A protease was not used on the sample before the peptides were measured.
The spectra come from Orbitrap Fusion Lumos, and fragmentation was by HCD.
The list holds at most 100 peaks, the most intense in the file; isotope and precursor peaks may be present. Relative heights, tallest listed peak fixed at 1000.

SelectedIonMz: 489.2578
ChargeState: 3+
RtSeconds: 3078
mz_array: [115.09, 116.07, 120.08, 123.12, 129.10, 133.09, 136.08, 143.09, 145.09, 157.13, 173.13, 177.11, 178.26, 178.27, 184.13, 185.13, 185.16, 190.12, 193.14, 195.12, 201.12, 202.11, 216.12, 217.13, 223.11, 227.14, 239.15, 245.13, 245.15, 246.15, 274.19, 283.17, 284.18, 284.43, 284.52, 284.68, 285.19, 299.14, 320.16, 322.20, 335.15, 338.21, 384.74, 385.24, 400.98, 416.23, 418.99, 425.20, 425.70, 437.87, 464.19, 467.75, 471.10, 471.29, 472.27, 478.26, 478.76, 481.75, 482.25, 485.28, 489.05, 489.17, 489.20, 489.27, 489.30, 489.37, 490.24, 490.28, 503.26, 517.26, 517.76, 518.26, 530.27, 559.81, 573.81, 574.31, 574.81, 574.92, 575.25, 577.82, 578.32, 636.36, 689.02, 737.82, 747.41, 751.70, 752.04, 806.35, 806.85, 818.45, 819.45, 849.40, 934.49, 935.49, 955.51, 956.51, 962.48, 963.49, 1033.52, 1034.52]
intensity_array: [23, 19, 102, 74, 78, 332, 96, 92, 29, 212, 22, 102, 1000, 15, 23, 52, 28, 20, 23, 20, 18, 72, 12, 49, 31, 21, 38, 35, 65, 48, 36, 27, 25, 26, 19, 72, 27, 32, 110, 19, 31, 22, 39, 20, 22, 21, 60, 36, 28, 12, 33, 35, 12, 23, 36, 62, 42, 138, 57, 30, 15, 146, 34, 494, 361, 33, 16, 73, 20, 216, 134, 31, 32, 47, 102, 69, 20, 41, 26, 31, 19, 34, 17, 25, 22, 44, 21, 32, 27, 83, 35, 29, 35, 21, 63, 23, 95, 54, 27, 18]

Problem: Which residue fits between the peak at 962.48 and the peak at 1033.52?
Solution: The spacing comes out at 71.04. That corresponds to alanine (A), residue mass 71.04.

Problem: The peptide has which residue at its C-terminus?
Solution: It is glycine (G).

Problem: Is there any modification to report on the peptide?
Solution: No modification to report.

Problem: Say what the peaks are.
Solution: 223.11 = y_2 +FG, 320.16 = y_3 +P, 747.41 = y_7, 818.45 = y_8 +A, 955.51 = y_9 +H, 478.26 = y_9++, 185.13 = b_2 +AI, 962.48 = b_8, 481.75 = b_8++, 1033.52 = b_9 +A, 517.26 = b_9++, 573.81 = b_10++ +I, 157.13 = a_2, 934.49 = a_8, 464.19 = int. YYH, 120.08 = F immonium, 136.08 = Y immonium, 478.76 = y_9++ isotope, 482.25 = b_8++ isotope, 517.76 = b_9++ isotope, 518.26 = b_9++ 2nd isotope, 574.31 = b_10++ isotope, 574.81 = b_10++ 2nd isotope, 819.45 = y_8 isotope, 935.49 = a_8 isotope, 956.51 = y_9 isotope, 963.49 = b_8 isotope, 1034.52 = b_9 isotope

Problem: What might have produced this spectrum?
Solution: AIYYHASRAIPFG
Probability: 99%